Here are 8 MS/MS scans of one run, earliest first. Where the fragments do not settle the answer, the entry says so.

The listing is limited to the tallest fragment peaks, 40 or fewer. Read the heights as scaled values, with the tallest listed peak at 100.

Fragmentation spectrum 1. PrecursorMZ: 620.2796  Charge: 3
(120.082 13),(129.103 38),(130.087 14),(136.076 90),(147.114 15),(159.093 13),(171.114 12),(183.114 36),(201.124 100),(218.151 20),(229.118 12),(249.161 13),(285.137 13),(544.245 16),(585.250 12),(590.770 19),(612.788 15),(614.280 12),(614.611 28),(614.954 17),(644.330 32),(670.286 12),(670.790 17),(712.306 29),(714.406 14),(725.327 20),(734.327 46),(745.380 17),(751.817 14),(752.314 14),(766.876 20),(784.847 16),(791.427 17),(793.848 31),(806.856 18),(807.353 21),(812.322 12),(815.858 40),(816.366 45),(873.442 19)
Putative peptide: EVYGADGVVWTPEAEAK and a calcium ion in place of two protons (+37.947 Da), position not fixed by the fragments (low)
Measured neutral mass: 1857.817 Da
Fragment matches: 147.11 (y1), 218.15 (y2), 644.33 (y6), 745.38 (y7), 670.29 (y12²⁺), 734.33 (y14²⁺), 815.86 (y15²⁺), 544.25 (y15³⁺), 229.12 (b2), 129.10 (y1-H2O), 130.09 (y1-NH3), 725.33 (y14-H2O²⁺), 806.86 (y15-H2O²⁺), 807.35 (y15-NH3²⁺), 201.12 (a2), 614.28 (parent-H2O³⁺), 614.61 (parent-NH3³⁺), 136.08 (imm(Y)), 159.09 (imm(W)), 670.79 (y12²⁺ isotope), 816.37 (y15²⁺ isotope)

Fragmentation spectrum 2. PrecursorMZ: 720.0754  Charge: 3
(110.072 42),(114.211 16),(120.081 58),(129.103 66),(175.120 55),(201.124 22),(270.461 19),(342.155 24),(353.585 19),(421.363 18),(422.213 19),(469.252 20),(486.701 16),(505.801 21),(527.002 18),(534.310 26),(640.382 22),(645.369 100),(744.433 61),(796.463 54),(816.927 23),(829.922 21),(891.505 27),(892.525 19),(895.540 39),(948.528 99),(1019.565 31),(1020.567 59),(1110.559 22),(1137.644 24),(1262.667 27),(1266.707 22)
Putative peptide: VRPSTVVGVGGGAAGFVSQIAAR isolated at M+2 (high)
Modifications: none | Bonds covered: 9 of 22 | Measured neutral mass: 2157.204 Da (M+2 peak) | Order not fixed by the main ion series: V1-V6, V7-G8, G10-A13, S18-A22
Fragment matches: 175.12 (y1), 645.37 (y6), 744.43 (y7), 891.51 (y8), 948.53 (y9), 1019.57 (y10), 640.38 (b6), 796.46 (b8), 895.54 (b9), 1137.64 (b13), 1020.57 (y22-NH3²⁺), 201.12 (TV internal), 120.08 (imm(F))

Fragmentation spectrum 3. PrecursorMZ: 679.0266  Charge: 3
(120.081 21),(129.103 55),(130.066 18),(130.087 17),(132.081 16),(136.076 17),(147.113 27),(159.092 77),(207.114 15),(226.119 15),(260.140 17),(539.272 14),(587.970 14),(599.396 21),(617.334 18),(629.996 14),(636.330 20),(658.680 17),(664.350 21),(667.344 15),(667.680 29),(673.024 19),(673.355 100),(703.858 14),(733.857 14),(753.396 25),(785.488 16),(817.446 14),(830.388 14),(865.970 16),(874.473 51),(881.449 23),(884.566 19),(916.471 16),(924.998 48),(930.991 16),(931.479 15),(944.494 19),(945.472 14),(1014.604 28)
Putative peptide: WTNKVAEVVLGTEPNIVK and a calcium ion in place of two protons (+37.947 Da), position not fixed by the fragments (low)
Measured neutral mass: 2034.058 Da
Fragment matches: 147.11 (y1), 703.86 (y13²⁺), 753.40 (y14²⁺), 817.45 (y15²⁺), 874.47 (y16²⁺), 925.00 (y17²⁺), 129.10 (y1-H2O), 130.09 (y1-NH3), 865.97 (y16-NH3²⁺), 916.47 (y17-NH3²⁺), 830.39 (b15-NH3²⁺), 260.14 (a2), 673.02 (parent-H2O³⁺), 673.36 (parent-NH3³⁺), 159.09 (imm(W))

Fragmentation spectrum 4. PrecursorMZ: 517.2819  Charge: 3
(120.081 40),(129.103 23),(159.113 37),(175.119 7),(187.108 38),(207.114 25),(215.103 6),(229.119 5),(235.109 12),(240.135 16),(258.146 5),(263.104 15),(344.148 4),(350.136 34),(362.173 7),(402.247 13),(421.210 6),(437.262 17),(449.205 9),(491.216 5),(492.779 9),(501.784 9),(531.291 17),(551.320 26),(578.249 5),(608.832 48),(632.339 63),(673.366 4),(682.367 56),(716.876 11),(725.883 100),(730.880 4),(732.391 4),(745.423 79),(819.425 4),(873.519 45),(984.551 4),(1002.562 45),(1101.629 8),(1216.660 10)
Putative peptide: VSFDT[+27.9949]TKLVENLR (low); alternatively VSFDTT[+27.9949]KLVENLR (very low)
Same sequence; the site is what is uncertain.
Measured neutral mass: 1548.824 Da
Fragment matches for the first candidate: 175.12 (y1), 402.25 (y3), 531.29 (y4), 1101.63 (y9), 551.32 (y9²⁺), 1216.66 (y10), 608.83 (y10²⁺), 682.37 (y11²⁺), 725.88 (y12²⁺), 187.11 (b2), 449.21 (b4), 578.25 (b5), 673.37 (y11-H2O²⁺), 716.88 (y12-H2O²⁺), 159.11 (a2), 421.21 (a4), 207.11 (SF-CO internal), 229.12 (VE internal), 235.11 (SF internal), 263.10 (FD internal), 350.14 (SFD internal), 120.08 (imm(F))

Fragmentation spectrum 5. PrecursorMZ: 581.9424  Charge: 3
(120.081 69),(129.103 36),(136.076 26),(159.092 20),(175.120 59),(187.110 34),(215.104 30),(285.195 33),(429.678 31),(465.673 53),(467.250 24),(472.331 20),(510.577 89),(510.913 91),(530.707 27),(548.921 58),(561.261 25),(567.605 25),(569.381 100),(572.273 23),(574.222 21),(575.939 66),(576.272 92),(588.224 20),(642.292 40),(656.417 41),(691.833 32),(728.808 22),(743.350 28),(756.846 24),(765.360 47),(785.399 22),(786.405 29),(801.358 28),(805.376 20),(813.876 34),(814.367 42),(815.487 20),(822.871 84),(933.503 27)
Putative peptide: VDFVMGQDGTSPLAIR, carrying a calcium ion in place of two protons (+37.947 Da) at an undetermined site (high)
Measured neutral mass: 1742.805 Da
Fragment matches: 175.12 (y1), 472.33 (y4), 569.38 (y5), 285.20 (y5²⁺), 656.42 (y6), 642.29 (y12²⁺), 691.83 (y13²⁺), 765.36 (y14²⁺), 510.58 (y14³⁺), 822.87 (y15²⁺), 548.92 (y15³⁺), 215.10 (b2), 756.85 (y14-NH3²⁺), 813.88 (y15-H2O²⁺), 814.37 (y15-NH3²⁺), 187.11 (a2), 575.94 (parent-H2O³⁺), 576.27 (parent-NH3³⁺), 120.08 (imm(F)), 510.91 (y14³⁺ isotope)

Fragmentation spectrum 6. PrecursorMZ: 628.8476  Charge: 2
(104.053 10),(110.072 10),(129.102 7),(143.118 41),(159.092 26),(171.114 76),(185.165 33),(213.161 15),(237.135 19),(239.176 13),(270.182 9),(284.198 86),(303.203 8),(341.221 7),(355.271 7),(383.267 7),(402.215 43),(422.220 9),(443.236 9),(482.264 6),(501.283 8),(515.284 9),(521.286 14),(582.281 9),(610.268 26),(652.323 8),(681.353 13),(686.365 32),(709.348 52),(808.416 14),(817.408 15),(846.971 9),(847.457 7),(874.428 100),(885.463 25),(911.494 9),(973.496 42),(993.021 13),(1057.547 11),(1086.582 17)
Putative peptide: AVLVGMGGAVHVF (very high)
Modifications: none | Precursor error: +4.7 ppm | Bonds covered: 7 of 12 | Measured neutral mass: 1255.681 Da | Order not fixed by the main ion series: A1-V2, G7-A9, H11-F13
Fragment matches: 402.22 (y3), 501.28 (y4), 686.37 (y7), 817.41 (y8), 874.43 (y9), 973.50 (y10), 1086.58 (y11), 171.11 (b2), 284.20 (b3), 383.27 (b4), 143.12 (a2), 355.27 (a4), 185.17 (VL-CO internal), 213.16 (VL internal), 237.14 (VH internal), 270.18 (LVG internal), 104.05 (imm(M)), 110.07 (imm(H))

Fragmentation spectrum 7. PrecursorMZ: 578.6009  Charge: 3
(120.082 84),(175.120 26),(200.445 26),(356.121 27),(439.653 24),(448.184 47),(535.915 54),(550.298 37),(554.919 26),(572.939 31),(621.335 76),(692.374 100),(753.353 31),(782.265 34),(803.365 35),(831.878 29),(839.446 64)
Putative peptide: AGTGGEEAALFAADLFR plus a calcium ion in place of two protons (+37.947 Da), site not determined (high)
Measured neutral mass: 1732.781 Da
Fragment matches: 175.12 (y1), 550.30 (y4), 621.34 (y5), 692.37 (y6), 839.45 (y7), 803.37 (y15²⁺), 535.92 (y15³⁺), 831.88 (y16²⁺), 554.92 (y16³⁺), 782.27 (b9), 120.08 (imm(F))

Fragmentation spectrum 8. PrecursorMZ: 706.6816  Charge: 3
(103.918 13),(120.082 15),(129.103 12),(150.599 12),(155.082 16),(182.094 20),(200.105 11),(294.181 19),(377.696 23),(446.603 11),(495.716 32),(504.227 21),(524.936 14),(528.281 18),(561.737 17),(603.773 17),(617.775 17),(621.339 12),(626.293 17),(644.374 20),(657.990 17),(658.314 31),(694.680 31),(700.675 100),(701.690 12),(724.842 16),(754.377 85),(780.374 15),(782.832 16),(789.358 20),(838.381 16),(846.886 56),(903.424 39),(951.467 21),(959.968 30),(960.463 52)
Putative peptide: QALLDEAVEMLIPEAYFK, carrying a potassium ion in place of a proton (+37.956 Da) at an undetermined site (low)
Measured neutral mass: 2117.023 Da
Fragment matches: 294.18 (y2), 528.28 (y4), 754.38 (y6), 377.70 (y6²⁺), 724.84 (y12²⁺), 789.36 (y13²⁺), 846.89 (y14²⁺), 903.42 (y15²⁺), 959.97 (y16²⁺), 200.11 (b2), 129.10 (y1-H2O), 780.37 (y13-H2O²⁺), 838.38 (y14-NH3²⁺), 951.47 (y16-NH3²⁺), 182.09 (b2-H2O), 700.68 (parent-H2O³⁺), 120.08 (imm(F)), 960.46 (y16²⁺ isotope)

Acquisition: The sample is from Desulfofundulus sp. TPOSR. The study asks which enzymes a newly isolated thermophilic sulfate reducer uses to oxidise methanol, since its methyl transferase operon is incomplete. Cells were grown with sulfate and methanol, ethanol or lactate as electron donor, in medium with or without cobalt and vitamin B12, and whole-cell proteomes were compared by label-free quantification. enzyme=trypsin. Spectra were recorded on Orbitrap Exploris 480 using HCD fragmentation.